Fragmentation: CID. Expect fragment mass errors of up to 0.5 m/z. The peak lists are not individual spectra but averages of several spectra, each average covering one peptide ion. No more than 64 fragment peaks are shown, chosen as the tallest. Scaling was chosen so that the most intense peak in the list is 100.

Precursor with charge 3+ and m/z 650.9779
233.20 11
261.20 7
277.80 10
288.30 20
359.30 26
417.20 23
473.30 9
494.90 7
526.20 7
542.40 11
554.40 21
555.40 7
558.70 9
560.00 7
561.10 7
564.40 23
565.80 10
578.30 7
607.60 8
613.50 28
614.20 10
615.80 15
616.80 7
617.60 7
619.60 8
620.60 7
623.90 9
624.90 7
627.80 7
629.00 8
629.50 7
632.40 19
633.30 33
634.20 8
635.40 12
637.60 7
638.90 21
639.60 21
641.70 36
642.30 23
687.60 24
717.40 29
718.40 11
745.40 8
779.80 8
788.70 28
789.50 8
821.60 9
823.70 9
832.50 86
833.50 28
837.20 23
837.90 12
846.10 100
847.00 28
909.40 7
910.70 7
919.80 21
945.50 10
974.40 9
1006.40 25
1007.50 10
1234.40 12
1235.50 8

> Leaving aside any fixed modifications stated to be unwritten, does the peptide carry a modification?
No.

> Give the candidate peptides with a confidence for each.
LFDSDKDNAIDYHELR
How sure: firm
Alternative assignments: none close

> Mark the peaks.
233.20 [a2] | 261.20 [b2] | 277.80 [y4++] | 288.30 [y2] | 417.20 [y3] | 473.30 [y7++] | 494.90 [b9-H2O++] | 526.20 [y13+++] | 554.40 [y4] | 555.40 [y4 M+1] | 564.40 [y14+++] | 565.80 [y9++] | 578.30 [b5] | 613.50 [y15+++] | 687.60 [y11++] | 717.40 [y5] | 718.40 [y5 M+1] | 788.70 [y13++] | 832.50 [y6 or b14++] | 846.10 [y14++] | 919.80 [y15++] | 945.50 [y7] | 1006.40 [b9] | 1007.50 [b9 M+1] | 1234.40 [b11] | 1235.50 [b11 M+1]

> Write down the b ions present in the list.
b2, b5, b9 and b11.

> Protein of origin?
Cell division control protein 31 (cdc31, O74435), residues 45 to 60.

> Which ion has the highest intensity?
m/z 846.10 corresponds to y14++, i.e. the last 14 residues (DSDKDNAIDYHELR), charge 2+.

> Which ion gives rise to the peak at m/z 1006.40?
You are looking at b9 at m/z 1006.40, which corresponds to the first 9 residues (LFDSDKDNA), charge 1+.